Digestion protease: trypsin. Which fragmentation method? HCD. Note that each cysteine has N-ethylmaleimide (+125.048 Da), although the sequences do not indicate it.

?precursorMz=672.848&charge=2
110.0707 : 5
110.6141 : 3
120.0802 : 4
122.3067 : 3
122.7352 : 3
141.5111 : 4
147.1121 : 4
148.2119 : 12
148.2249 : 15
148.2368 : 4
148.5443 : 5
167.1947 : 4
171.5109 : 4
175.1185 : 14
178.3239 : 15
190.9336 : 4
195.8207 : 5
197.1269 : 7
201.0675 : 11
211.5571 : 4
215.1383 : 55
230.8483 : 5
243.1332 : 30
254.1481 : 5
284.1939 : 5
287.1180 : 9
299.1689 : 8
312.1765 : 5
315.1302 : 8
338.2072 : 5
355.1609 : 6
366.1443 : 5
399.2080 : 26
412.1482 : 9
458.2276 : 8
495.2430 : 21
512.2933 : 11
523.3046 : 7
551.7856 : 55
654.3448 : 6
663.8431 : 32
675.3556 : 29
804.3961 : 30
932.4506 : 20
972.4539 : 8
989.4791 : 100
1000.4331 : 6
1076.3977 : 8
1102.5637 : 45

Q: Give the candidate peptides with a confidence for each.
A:
1. EIIGQEYISHR	confident

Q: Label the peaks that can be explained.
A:
y1: 175.1185
y2: 312.1765
y3: 399.2080
y4: 512.2933
y5: 675.3556
y6: 804.3961
y7: 932.4506
y8: 989.4791
y8²⁺: 495.2430
y9: 1102.5637
y9²⁺: 551.7856
b2: 243.1332
y8-NH3: 972.4539
b3-H2O: 338.2072
a2: 215.1383
prec-H2O²⁺: 663.8431
IIG internal: 284.1939
IGQ internal: 299.1689
GQE internal: 315.1302
imm(H): 110.0707